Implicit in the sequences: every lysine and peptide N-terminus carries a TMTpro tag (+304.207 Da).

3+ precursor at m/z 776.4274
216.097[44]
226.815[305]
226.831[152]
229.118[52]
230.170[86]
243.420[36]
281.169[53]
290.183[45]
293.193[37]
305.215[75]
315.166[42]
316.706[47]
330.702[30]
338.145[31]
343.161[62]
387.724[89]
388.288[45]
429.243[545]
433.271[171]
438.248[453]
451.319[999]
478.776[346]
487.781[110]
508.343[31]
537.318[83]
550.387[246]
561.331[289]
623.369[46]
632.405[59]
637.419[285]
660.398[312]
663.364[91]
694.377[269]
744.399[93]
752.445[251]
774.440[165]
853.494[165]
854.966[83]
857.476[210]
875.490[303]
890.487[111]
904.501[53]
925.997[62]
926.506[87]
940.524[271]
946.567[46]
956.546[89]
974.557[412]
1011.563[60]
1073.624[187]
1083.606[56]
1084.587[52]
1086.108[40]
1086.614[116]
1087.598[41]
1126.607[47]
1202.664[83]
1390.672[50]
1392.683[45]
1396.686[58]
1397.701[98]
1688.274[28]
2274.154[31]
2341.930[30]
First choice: QQVNTVVENASTDSVK
How sure: firm
PTMs: only the fixed ones; Formula: C86[13C]14H169N23[15N]4O35; Theoretical neutral mass: 2326.2625 Da; Precursor error: -0.9 ppm; Backbone bonds with an ion: 15 of 15; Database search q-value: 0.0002; From protein: Putative regulator for granula-associated protein (Bd0223, Q6MR75); Species: Bdellovibrio bacteriovorus
Ion assignments: 451.32 [y1]; 550.39 [y2]; 637.42 [y3]; 752.45 [y4]; 853.49 [y5]; 940.52 [y6]; 1011.56 [y7]; 433.27 [b1]; 561.33 [b2]; 660.40 [b3]; 774.44 [b4]; 875.49 [b5]; 974.56 [b6]; 1073.62 [b7]; 1202.66 [b8]; 857.48 [b5-H2O]; 956.55 [b6-H2O]; 632.41 [a3]; 946.57 [a6]; 216.10 [internal NT]; 229.12 [internal VE]; 315.17 [internal VNT]; 343.16 [internal VEN]; 305.22 [tag ion]

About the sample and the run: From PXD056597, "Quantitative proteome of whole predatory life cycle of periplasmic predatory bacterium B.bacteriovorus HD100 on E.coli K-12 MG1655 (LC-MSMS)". Species: Bdellovibrio bacteriovorus HD100. Recorded for this sample: strain: HD100 and K-12 MG1655; material: cell pellet; genotype: wild type; medium: Ca/HEPES buffer. The proteins were cleaved with trypsin. The instrument was Orbitrap Fusion Lumos.